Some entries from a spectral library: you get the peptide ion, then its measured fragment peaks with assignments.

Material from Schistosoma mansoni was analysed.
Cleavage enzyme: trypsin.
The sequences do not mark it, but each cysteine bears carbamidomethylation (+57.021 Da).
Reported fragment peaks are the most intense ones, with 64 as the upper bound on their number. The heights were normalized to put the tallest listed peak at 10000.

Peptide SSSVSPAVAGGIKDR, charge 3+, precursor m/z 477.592
101.071(297) AG-CO internal;
102.055(1650);
110.072(1797);
114.092(161);
120.081(327);
129.066(1423) AG internal;
129.103(1683);
130.086(1040);
141.102(1182) PA-CO internal;
143.118(353);
147.076(2307) a2;
147.113(1595);
157.061(1035) b2-H2O;
157.098(887) SP-CO internal;
159.113(2183) SV-CO internal;
169.097(2561) PA internal;
175.071(1316) b2;
175.119(1465) y1;
185.092(782) SP internal;
187.108(1379) SV internal;
191.118(199);
198.441(431);
219.113(590);
223.156(756);
226.082(1058);
238.119(508) SPA-H2O internal;
244.093(1664) b3-H2O;
251.150(720);
256.129(2932) SPA internal;
260.197(949);
262.104(151) b3;
268.166(997) PAV internal;
274.140(329) SSV internal;
290.146(166) y2;
303.203(260);
311.209(178);
327.202(660);
339.204(341) PAVA internal;
343.161(159) b4-H2O;
355.198(684) VSPA internal;
403.984(196);
418.241(725) y3;
424.219(222);
492.288(467) y10++;
531.327(287) y4;
557.256(164);
588.347(824) y5;
645.368(5244) y6;
649.291(157);
699.378(404) y7-NH3;
702.359(176);
703.361(1168);
716.405(10000) y7;
739.376(172);
741.395(216);
779.402(189);
798.441(179) y8-NH3;
815.476(3838) y8;
886.512(3000) y9;
983.562(2300) y10;
1070.595(1071) y11;
1072.471(158);
1108.334(160);
1300.846(163)
Confidence: 0.99

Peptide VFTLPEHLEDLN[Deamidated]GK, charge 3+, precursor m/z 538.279
120.081(6787) F immonium;
129.102(1665) y1-H2O;
130.086(846) y1-NH3;
136.076(809);
147.113(1174) y1;
149.045(662);
167.055(2871);
175.119(535);
183.112(594);
183.149(598);
187.144(2544);
199.107(603);
200.139(1161);
204.134(3101) y2;
215.139(575);
219.149(3435) a2;
223.155(414);
227.102(520);
231.112(823);
247.144(868) b2;
249.122(426);
251.149(576);
267.108(474);
281.049(430);
299.061(7529);
301.059(10000);
316.202(439);
319.161(2087) y3;
337.096(881);
344.975(731);
346.974(1764);
359.028(471);
361.026(1742);
364.161(1298) PEH internal;
371.239(448);
408.188(723);
417.034(4312);
432.245(1555) y4;
445.118(580);
477.180(850);
477.246(695) LPEH internal;
481.177(461);
495.218(1042) HLED internal;
547.270(627) y5;
565.092(479);
606.287(547) PEHLE internal;
608.306(429);
664.308(509);
676.316(1229) y6;
680.362(453);
719.048(715);
721.314(2065) PEHLED internal;
723.330(924);
789.396(1298) y7;
831.065(1013);
834.395(1157);
850.451(628);
863.436(502);
908.446(599) y8-H2O;
926.457(3442) y8;
949.420(1388);
1065.494(551);
1134.553(618);
1152.551(4028) y10
Confidence: 0.99